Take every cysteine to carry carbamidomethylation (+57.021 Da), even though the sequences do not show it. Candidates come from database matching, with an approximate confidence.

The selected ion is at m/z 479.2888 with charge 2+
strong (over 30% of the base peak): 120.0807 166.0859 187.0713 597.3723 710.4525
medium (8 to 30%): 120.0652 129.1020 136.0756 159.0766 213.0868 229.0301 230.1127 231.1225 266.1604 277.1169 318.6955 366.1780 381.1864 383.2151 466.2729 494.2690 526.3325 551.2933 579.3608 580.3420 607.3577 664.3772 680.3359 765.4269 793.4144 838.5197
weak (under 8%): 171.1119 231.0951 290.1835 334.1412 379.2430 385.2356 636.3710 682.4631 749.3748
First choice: KGLVQALQT
Confidence in the match: 99%
PTMs: none
Formula: C42H76N12O13
Precursor mass error: -2.5 ppm
Matched intensity: 28%
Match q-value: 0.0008
From protein: Fatty acid synthase (FASN, P49327)
Protein positions: 1142-1150
Neutral mass: 956.563 Da
Residues whose order the peaks leave open: K1-Q5
Annotated peaks:
* 120.0652 = y1
* 230.1127 = y2-H2O
* 231.0951 = y2-NH3
* 290.1835 = b6-H2O++
* 526.3325 = b5
* 579.3608 = b6-H2O
* 580.3420 = b6-NH3
* 597.3723 = b6
* 682.4631 = a7
* 710.4525 = b7
* 838.5197 = b8
Probably mixed in: KHDIIGEF (2+, m/z 479.75): y1 166.0859, b2 266.1604, b3 381.1864, b4 494.2690, b5 607.3577, b6 664.3772, b7 793.4144

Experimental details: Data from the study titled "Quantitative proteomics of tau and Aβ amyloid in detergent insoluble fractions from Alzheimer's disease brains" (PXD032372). Species: Homo sapiens. The sample: material: frontal cortex; clinical group: Alzheimer's disease. The digest was prepared with Lys-N. Acquired on Orbitrap Eclipse with HCD.